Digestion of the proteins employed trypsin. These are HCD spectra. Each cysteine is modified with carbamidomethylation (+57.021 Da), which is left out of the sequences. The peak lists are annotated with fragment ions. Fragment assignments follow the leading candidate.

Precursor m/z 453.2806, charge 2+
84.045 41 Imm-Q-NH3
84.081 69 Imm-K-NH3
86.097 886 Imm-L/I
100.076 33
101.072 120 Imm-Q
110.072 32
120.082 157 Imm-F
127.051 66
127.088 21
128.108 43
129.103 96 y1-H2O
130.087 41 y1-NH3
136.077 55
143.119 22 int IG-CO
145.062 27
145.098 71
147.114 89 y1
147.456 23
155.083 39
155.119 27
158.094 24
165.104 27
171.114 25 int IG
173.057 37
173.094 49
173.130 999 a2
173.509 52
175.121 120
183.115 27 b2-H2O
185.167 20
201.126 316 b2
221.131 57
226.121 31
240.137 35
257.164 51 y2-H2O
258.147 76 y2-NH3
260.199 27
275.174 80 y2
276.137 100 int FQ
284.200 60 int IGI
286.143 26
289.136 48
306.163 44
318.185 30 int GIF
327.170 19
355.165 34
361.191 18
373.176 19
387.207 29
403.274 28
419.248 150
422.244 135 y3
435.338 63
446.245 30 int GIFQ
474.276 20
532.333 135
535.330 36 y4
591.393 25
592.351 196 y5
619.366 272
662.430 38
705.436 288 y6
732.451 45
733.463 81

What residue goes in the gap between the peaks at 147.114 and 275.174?
The difference is 128.060, which corresponds to glutamine (Q), residue mass 128.059.

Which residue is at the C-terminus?
It is lysine (K).

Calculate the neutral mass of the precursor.
904.547 Da [(m/z − 1.00728) × 2].

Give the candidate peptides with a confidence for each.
{"TVIGIFQK": "high, 99%"}

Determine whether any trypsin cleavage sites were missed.
Missed cleavages: none.

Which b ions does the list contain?
b2.